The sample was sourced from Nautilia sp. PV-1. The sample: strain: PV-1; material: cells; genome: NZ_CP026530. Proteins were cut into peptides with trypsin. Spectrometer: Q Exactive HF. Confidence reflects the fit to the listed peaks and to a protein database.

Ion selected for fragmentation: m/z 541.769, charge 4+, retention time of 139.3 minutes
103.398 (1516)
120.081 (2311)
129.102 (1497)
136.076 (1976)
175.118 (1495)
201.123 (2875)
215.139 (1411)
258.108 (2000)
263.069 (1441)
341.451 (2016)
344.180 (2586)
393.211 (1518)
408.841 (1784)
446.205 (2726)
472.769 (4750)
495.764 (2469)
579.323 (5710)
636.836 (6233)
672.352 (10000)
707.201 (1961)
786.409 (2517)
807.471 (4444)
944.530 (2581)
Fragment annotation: Imm-Y = 136.08, y1 = 175.12, int(ADA) = 258.11, int(M(+15.99)D) = 263.07, b5 = 446.21, y7++ = 472.77, y10++ = 579.32, y11++ = 636.84, y12++ = 672.35, y14++ = 786.41, y6 = 807.47, y7 = 944.53
Best candidate: GAM(+15.99)AVM(+15.99)DIADAAAHYLDKIR
Confidence: 0.90
Monoisotopic mass: 2163.0453 Da
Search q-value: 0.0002
Neutral mass: 2163.047 Da